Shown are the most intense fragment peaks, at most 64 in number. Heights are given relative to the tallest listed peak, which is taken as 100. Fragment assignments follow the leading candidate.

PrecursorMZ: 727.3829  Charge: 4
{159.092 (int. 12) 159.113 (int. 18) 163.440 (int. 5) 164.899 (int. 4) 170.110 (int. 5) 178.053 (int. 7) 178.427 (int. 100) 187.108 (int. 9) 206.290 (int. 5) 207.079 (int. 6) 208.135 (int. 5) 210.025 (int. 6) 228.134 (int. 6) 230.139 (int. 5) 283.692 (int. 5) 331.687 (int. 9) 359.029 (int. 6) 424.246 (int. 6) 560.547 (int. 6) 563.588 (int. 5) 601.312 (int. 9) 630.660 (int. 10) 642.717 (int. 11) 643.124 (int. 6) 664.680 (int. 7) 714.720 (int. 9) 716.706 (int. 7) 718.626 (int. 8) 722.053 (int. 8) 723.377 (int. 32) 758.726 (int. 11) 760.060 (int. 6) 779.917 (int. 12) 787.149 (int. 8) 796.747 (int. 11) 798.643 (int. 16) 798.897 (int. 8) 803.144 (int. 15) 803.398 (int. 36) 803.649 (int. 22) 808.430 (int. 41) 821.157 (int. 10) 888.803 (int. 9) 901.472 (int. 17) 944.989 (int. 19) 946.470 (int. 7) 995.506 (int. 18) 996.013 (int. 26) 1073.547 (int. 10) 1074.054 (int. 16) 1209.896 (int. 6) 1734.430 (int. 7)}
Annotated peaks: Imm-W (159.092) | internal-GLG (228.134) | y6++ (331.687) | y16+++ (601.312) | y13++ (723.377) | y21+++ (758.726) | y14++ (779.917) | y15++ (808.430) | y16++ (901.472) | y17++ (944.989) | y18++ (995.506) | y18++ iso1 (996.013) | y20++ (1073.547) | y20++ iso1 (1074.054)
Call: DKYILQGVTSWGLGC(cam)ARPNKPGVYAR (fairly high)
Mods: carbamidomethylation on C15
Monoisotopic mass: 2905.5021 Da
Mass error: +0.1 ppm
Explained intensity: 36%
Bonds covered: 9 of 25
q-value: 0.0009
Protein's organism: Homo sapiens
Measured neutral mass: 2905.502 Da
Order not shown by the fragments: D1-L5, G7-V8, G14-K20, P21-R26

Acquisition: Sample organism: Homo sapiens. Recorded for this sample: material: synovial fluid, immunoprecipitated; clinical group: rheumatoid arthritis. Protease used: trypsin. Fragment spectra were generated by HCD and measured on Orbitrap Fusion Lumos.